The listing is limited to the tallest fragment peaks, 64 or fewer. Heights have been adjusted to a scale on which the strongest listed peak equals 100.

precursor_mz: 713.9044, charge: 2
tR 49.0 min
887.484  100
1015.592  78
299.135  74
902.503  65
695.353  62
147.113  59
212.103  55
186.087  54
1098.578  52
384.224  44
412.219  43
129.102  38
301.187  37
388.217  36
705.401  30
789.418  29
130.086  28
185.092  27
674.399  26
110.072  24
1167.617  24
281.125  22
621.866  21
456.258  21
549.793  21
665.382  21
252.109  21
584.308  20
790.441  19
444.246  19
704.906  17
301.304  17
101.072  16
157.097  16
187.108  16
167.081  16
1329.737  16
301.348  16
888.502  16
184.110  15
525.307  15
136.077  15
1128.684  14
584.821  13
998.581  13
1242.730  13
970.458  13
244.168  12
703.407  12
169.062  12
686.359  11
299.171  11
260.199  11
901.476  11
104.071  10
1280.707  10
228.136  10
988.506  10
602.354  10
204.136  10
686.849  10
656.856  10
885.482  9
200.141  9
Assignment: PSNILLDRSGNIK (confidence 0.60); or PSNILVNSRGEIK (confidence 0.35)
The fragments do not clearly separate these candidates.
Peak labels (first sequence):
* 129.102 = y1-H2O+
* 130.086 = y1-NH3+
* 147.113 = y1+
* 157.097 = a2+
* 167.081 = b2-H2O+
* 185.092 = b2+
* 200.141 = int NI-CO
* 228.136 = int NI
* 260.199 = y2+
* 281.125 = b3-H2O+
* 299.135 = b3+
* 384.224 = a4+
* 412.219 = b4+
* 525.307 = b5+
* 584.308 = b11++
* 621.866 = y11++
* 656.856 = y12-NH3++
* 665.382 = y12++
* 674.399 = y6+
* 704.906 = p-H2O++
* 705.401 = p-NH3++
* 789.418 = y7+
* 885.482 = y8-NH3+
* 902.503 = y8+
* 998.581 = y9-NH3+
* 1015.592 = y9+
* 1128.684 = y10+
* 1167.617 = b11+
* 1242.730 = y11+
* 1280.707 = b12+
* 1329.737 = y12+

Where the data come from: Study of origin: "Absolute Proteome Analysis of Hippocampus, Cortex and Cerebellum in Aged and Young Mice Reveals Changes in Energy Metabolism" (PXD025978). Sample source (organism): Mus musculus. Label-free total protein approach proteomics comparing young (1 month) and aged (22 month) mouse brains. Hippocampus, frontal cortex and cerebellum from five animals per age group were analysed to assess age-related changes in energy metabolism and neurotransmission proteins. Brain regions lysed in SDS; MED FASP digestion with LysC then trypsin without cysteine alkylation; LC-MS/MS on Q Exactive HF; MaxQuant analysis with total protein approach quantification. Experimental condition: strain: C57BL/10J; extract: SDS lysate, MED FASP LysC and trypsin digest. The sample was digested using trypsin. Setup: Q Exactive HF, HCD.